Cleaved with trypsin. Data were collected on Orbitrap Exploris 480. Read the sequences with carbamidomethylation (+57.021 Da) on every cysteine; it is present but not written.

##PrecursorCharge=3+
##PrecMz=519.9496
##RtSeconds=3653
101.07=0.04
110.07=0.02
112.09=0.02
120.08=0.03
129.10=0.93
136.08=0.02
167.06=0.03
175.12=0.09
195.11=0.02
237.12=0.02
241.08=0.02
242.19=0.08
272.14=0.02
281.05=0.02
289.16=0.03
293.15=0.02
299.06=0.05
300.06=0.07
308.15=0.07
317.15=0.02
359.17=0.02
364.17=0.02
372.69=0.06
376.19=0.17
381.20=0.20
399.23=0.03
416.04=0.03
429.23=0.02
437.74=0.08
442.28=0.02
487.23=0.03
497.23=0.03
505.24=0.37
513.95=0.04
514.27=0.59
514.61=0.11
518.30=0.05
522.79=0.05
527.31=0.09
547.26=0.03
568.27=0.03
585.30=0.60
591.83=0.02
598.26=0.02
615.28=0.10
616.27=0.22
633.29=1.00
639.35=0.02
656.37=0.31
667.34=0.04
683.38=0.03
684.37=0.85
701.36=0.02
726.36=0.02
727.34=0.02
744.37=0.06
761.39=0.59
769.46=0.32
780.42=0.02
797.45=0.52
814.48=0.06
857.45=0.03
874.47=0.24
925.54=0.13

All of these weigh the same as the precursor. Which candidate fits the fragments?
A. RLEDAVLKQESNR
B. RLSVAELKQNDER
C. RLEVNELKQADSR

A, RLEDAVLKQESNR.

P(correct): 99%
Matched peaks:
y5: 633.29
b6: 684.37
b5: 585.30
y6: 761.39
b4: 514.27
b7: 797.45
y4: 505.24
a7: 769.46
a6: 656.37
y7: 874.47
y5-17: 616.27
y6^2: 381.20
y3: 376.19
b8: 925.54
y5-18: 615.28
b9^2: 527.31
y1: 175.12
int. LK: 242.19
y7^2: 437.74
y5-18^2: 308.15
y6-17^2: 372.69
y6-17: 744.37
y9^2: 522.79
b9-18^2: 518.30
imm. Q: 101.07
b6-17: 667.34
parent-18^3: 513.95
b5-17: 568.27
b4-17: 497.23
b3: 399.23
y4-18: 487.23
y7-17: 857.45
y2: 289.16
y3-17: 359.17
b10^2: 591.83
y2-17: 272.14
imm. R-17: 112.09
y7-17^2: 429.23
y12^2: 701.36
b5^2: 293.15
y5^2: 317.15
b7-17: 780.42